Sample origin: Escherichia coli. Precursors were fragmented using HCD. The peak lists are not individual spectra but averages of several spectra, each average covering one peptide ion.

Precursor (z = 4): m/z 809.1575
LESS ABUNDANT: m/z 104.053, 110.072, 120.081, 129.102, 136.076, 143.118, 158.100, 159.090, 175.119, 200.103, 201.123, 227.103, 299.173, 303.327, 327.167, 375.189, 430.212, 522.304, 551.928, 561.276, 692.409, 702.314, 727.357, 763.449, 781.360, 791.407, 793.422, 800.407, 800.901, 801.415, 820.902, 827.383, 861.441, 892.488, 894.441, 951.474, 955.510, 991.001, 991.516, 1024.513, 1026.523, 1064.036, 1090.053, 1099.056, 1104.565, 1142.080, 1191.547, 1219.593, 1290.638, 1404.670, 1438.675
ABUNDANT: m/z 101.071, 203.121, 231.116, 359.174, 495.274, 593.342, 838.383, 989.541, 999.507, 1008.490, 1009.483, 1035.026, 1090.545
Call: EVDKM[Oxidation]LQLNVDERPLIC[Carbamidomethyl]GVGLGGYWAER [0.90]
Modified residues: oxidation on M5 and carbamidomethylation on C17
Monoisotopic mass: 3232.6009 Da
Matched intensity: 33%
Cleavages seen: 9 of 27
Protein match: UPF0227 protein YcfP (ycfP, P0A8E1)
Residues: 49-76
Annotation: y1 (175.12), y4 (561.28), y6 (781.36), y7 (838.38), y8 (951.47), y9 (1008.49), y18^2 (1024.51), b16^2 (955.51), b18^2 (1064.04), b20^2 (1142.08), y10-NH3 (1090.55), b17-H2O^2 (1026.52), b19-H2O^2 (1104.57), a2 (201.12), int IC[Carbamidomethyl]GV (430.21), Imm-Q (101.07), Imm-M (104.05), Imm-Y (136.08), Imm-W (159.09), y9 iso1 (1009.48)